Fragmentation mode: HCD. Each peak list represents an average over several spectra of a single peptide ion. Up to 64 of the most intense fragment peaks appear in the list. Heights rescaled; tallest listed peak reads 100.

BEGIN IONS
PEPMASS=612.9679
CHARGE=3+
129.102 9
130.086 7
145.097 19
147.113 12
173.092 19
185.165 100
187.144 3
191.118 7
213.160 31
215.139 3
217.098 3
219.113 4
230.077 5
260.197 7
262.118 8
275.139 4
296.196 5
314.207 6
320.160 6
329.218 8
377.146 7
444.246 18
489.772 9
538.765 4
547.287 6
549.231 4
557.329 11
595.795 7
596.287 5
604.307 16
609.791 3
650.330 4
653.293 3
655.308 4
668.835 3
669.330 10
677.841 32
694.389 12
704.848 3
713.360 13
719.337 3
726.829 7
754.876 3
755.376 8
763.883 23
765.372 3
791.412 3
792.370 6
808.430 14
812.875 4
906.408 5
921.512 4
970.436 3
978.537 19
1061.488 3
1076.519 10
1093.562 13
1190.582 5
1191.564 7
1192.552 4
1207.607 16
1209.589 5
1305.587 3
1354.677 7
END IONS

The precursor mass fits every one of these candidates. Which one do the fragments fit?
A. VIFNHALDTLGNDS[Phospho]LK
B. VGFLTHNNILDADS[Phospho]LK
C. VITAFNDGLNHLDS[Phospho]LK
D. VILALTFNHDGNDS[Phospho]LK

Candidate C. In terms of matched b and y ions, the counts are 4 for A, 2 for B, 15 for C and 4 for D.

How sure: high, 99%
Ions assigned:
y1-18	129.102
y1-17	130.086
int TA-28	145.097
y1	147.113
int TA	173.092
a2	185.165
int IT-28	187.144
int AF-28	191.118
b2	213.160
int IT	215.139
int AF	219.113
int ND	230.077
y2	260.197
int FN	262.118
b3-18	296.196
b3	314.207
int TAF	320.160
y3-98	329.218
int FND	377.146
y4-98	444.246
y9-98(2+)	489.772
y9(2+)	538.765
y10-98(2+)	547.287
y5-98	557.329
y10(2+)	596.287
y11-98(2+)	604.307
y11(2+)	653.293
y5	655.308
y12-98(2+)	677.841
y6-98	694.389
y13-98(2+)	713.360
y12(2+)	726.829
y14-98(2+)	763.883
y6	792.370
y7-98	808.430
y14(2+)	812.875
y7	906.408
y8-98	921.512
y9-98	978.537
y9	1076.519
y10-98	1093.562
y10	1191.564
y10 isotope	1192.552
y11-98	1207.607
y11	1305.587
y12-98	1354.677